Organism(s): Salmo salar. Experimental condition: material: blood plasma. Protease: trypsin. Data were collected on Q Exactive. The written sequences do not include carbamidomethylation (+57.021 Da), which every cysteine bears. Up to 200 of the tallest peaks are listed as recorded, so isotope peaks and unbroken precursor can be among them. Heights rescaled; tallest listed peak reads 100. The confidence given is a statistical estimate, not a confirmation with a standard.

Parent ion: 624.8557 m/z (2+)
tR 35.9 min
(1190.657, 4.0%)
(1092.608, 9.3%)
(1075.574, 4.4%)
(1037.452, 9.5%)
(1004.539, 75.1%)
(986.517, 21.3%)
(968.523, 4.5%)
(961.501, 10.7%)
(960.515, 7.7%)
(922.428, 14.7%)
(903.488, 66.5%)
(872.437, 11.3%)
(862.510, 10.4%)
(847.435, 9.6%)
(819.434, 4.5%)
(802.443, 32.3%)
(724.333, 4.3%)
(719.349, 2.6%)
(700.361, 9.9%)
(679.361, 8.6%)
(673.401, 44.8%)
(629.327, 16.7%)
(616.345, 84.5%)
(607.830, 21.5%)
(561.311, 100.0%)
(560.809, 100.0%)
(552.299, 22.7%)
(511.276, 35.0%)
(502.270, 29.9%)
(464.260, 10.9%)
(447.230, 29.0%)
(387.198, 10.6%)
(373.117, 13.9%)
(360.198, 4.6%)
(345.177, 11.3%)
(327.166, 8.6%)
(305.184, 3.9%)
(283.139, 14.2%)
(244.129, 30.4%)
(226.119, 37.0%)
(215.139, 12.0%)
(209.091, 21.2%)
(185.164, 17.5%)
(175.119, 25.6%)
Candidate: RTELEAFRVK
Confidence: 99%
Next best: none
PTMs: none
Calculated monoisotopic mass: 1247.6986 Da
Backbone bonds with an ion: 6 of 9
Organism: Salmo salar
Order not fixed by the main ion series: T2-E3, L4-E5, V9-K10
Fragment ions: 862.510 y7, 1092.608 y9, 387.198 b3, 629.327 b5, 700.361 b6, 847.435 b7, 502.270 b8²⁺, 1075.574 y9-NH3, 986.517 b8-NH3, 819.434 a7, 616.345 prec-NH3²⁺
Probable co-eluting peptide: DKTTELISANR (2+, m/z 624.33): 175.119 y1, 244.129 b2, 345.177 b3, 360.198 y3, 447.230 y4, 673.401 y6, 802.443 y7, 903.488 y8, 1004.539 y9